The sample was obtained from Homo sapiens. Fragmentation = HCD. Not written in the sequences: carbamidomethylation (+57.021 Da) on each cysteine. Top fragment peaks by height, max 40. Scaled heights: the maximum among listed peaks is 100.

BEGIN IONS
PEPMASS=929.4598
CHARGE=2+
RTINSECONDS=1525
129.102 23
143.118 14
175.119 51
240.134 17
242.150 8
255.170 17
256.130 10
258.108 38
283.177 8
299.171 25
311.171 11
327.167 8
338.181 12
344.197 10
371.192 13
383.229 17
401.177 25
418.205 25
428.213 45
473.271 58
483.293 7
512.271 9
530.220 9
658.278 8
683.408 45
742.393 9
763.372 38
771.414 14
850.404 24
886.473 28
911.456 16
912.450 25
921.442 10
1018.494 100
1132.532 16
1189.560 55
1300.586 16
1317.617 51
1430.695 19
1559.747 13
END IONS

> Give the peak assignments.
143.118	a2
175.119	y1
242.150	internal IQ
256.130	internal PAS
258.108	internal QE
299.171	b3
327.167	internal ASPA
338.181	y2
371.192	internal QEI
428.213	b4
763.372	y6
850.404	y7
921.442	y8
1018.494	y9
1132.532	y10
1189.560	y11
1300.586	y12-NH3
1317.617	y12
1430.695	y13
1559.747	y14

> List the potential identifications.
1. AVQEIQGNPASPAQEYR (confident, 99%)

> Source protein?
Proline-serine-threonine phosphatase-interacting protein 1 (PSTPIP1, O43586), residues 349 to 365.

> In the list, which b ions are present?
b3 and b4.